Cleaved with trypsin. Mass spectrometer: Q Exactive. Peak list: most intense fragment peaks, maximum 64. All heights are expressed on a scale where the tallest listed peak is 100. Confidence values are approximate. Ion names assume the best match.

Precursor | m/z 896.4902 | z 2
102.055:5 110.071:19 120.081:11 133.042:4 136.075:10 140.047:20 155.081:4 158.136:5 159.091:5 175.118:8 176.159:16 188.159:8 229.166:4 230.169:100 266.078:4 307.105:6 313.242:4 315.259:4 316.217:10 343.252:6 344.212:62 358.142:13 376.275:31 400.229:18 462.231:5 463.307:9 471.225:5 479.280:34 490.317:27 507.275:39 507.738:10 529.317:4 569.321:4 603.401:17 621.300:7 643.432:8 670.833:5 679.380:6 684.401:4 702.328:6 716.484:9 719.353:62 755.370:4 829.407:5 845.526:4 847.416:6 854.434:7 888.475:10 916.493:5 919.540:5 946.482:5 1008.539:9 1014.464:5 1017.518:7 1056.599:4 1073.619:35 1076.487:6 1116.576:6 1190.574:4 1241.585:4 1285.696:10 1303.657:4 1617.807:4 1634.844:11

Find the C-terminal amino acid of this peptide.
K, that is, lysine.

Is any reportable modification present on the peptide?
Yes. Mods: a TMT 6/10/11-plex tag on the N-terminus and a TMT 6/10/11-plex tag on K11.

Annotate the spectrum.
102.06 = imm. E, 136.08 = imm. Y, 230.17 = cleaved tag, 316.22 = a1, 344.21 = b1, 358.14 = int(PME), 376.28 = y1, 471.23 = int(PMEI), 479.28 = a2, 490.32 = y2, 507.28 = b2, 603.40 = y3, 702.33 = b4-NH3, 716.48 = y4, 719.35 = b4, 845.53 = y5, 1056.60 = y7-NH3, 1073.62 = y7, 1076.49 = b7, 1285.70 = y9

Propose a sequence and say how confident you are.
[TMT6plex]-NYPDPMEIINK[TMT6plex]
P(correct): 0.99

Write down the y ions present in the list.
y1, y2, y3, y4, y5, y7 and y9.